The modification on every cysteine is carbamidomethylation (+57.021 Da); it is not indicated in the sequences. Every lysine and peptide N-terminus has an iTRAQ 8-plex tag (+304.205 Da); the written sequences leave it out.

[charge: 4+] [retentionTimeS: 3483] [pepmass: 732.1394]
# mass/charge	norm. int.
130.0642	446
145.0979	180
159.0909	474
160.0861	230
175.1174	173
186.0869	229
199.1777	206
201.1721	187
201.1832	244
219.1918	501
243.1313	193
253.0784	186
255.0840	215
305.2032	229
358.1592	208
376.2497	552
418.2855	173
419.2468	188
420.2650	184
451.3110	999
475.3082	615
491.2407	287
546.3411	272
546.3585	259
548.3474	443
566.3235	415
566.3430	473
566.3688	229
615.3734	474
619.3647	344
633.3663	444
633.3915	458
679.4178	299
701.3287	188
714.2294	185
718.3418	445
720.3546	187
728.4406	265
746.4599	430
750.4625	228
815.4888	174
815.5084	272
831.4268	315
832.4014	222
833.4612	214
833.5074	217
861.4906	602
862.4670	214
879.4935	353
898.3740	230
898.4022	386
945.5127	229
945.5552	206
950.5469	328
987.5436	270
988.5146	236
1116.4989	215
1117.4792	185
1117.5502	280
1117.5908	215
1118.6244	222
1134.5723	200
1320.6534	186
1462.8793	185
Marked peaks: {"y1 +K": 451.3110, "y2 +D": 566.3430, "y3 +I": 679.4178, "y4 +A": 750.4625, "y5 +E": 879.4935, "y6 +A": 950.5469, "b1 +A": 376.2497, "b3 +VA": 546.3585, "b4 +S": 633.3915, "b5 +I": 746.4599, "b6 +S": 833.5074, "b11": 1320.6534, "y5-18": 861.4906, "y5-17": 862.4670, "b4-18": 615.3734, "b6-18": 815.4888, "DEL internal": 358.1592}
Best match: AVASISAGN[+0.9840]DELIGQMIAEAIDK, 90%
Modified residues: deamidation on N9
Formula: C112[13C]14H213N31[15N]2O43S
Monoisotopic mass: 2924.5626 Da
Precursor error: -11.7 ppm
Intensity explained: 34%
Bond coverage: 12 of 22
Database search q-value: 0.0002

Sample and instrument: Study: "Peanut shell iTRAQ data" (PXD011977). This one is from Arachis hypogaea. Recorded for this sample: run type: fraction series; material: shell; extract: high-pH reversed-phase peptide fraction; itraq channels: mixed treatment conditions. Digestion: trypsin. Mass spectrometer: TripleTOF 5600.